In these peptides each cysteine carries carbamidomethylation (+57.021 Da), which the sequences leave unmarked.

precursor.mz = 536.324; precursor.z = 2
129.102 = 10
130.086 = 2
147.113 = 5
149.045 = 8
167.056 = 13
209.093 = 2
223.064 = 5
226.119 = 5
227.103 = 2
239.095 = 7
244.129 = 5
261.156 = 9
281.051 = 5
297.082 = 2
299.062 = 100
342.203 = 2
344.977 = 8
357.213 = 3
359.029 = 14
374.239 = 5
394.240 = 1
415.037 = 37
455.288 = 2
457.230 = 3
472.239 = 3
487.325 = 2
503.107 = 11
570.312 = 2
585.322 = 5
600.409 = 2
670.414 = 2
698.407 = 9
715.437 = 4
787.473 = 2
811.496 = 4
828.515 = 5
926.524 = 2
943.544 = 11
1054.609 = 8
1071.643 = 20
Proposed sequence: KDLDLIINK, 99%
Modified residues: none
Share of listed intensity explained: 35%
Cleavages seen: 8 of 8
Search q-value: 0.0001
Precursor neutral mass: 1070.633 Da
Assignments:
y1-H2O: 129.10
y1-NH3: 130.09
y1: 147.11
b2-H2O: 226.12
b2-NH3: 227.10
b2: 244.13
y2: 261.16
LDL internal: 342.20
b3: 357.21
y3: 374.24
LDLI internal: 455.29
DLDL internal: 457.23
b4: 472.24
y4: 487.33
b5: 585.32
y5: 600.41
a6: 670.41
b6: 698.41
y6: 715.44
b7: 811.50
y7: 828.52
y8-NH3: 926.52
y8: 943.54
p: 1071.64

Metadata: Species in the dataset: Spodoptera frugiperda and Trichoplusia ni. The sample: strain: High Five; material: cells; extract: tryptic peptides, high pH reversed-phase prefractionated; method: MaxQuant Andromeda peak list, HCD FTMS. The protein sample was treated with trypsin for digestion. Processing: isotope clusters collapsed and converted to charge 1; other peaks left as measured.